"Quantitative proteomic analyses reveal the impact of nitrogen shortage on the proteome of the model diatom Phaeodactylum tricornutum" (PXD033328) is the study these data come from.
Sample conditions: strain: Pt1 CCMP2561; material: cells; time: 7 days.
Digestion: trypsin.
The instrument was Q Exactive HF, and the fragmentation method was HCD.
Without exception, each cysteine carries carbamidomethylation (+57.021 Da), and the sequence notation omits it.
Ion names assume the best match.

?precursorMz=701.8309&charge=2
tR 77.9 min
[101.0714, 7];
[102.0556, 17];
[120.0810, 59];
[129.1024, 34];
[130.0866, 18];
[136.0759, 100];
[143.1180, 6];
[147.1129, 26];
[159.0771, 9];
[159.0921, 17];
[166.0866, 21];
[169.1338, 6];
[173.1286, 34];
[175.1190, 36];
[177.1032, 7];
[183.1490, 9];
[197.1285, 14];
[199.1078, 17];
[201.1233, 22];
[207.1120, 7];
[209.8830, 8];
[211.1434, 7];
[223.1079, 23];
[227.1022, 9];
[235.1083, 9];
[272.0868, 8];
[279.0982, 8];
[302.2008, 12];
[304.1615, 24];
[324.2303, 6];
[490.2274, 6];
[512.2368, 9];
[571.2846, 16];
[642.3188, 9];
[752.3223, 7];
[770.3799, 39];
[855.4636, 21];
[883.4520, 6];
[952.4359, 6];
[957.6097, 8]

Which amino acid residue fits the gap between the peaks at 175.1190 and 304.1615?
A gap of 129.0425 fits glutamate (E), residue mass 129.0426.

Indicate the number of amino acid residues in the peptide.
The peptide is 12 residues long.

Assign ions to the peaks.
* 175.1190 = y1 +R
* 304.1615 = y2 +E
* 490.2274 = y4 +AD
* 752.3223 = y6 +FD
* 952.4359 = y8 +SL
* 201.1233 = b2 +SL
* 173.1286 = a2
* 102.0556 = imm(E)
* 120.0810 = imm(F)
* 136.0759 = imm(Y)

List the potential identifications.
  SLYSSLFDADER [secure, 99%]